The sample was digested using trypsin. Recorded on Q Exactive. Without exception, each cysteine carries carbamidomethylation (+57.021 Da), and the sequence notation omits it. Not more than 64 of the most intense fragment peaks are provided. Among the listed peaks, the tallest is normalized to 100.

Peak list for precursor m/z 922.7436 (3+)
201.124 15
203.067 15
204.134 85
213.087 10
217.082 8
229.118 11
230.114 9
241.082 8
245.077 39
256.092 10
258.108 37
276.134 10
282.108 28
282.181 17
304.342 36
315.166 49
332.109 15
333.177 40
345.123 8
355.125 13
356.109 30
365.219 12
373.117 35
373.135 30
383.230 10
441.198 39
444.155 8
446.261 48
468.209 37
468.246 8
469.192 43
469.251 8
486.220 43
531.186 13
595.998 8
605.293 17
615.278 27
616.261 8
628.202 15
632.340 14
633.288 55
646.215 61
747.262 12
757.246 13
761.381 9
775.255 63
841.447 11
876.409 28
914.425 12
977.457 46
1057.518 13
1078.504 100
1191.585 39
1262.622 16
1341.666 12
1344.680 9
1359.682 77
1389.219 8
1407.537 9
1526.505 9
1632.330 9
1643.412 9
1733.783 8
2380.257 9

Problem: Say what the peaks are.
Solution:
y2 204.134
y3 333.177
y4 446.261
y5 632.340
y6 761.381
y7 876.409
y8 977.457
y9 1078.504
y10 1191.585
y11 1262.622
y12 1359.682
b2 258.108
b3 373.135
b4 486.220
b5 633.288
b12 1407.537
y3-H2O 315.166
y12-H2O 1341.666
b2-NH3 241.082
b3-H2O 355.125
b3-NH3 356.109
b4-H2O 468.209
b4-NH3 469.192
b5-H2O 615.278
b5-NH3 616.261
a2 230.114
a5 605.293
int DL-CO 201.124
int SD 203.067
int PD 213.087
int TD 217.082
int DL 229.118
int ED 245.077
int PAL 282.181
int SDE 332.109
int PDC 373.117
int PALT 383.230
int PDCA 444.155
int PDCAS 531.186
int PDCASD 646.215

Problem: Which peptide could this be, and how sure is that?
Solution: QEDLFPDCASDEPALTTDEWLEGK, confident

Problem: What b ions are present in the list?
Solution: b2, b3, b4, b5 and b12.

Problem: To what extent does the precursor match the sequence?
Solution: The m/z should be 922.7411 in theory, so the error is +2.7 ppm.

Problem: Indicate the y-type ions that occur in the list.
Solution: y2, y3, y4, y5, y6, y7, y8, y9, y10, y11 and y12.

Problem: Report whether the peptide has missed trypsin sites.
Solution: Zero missed sites.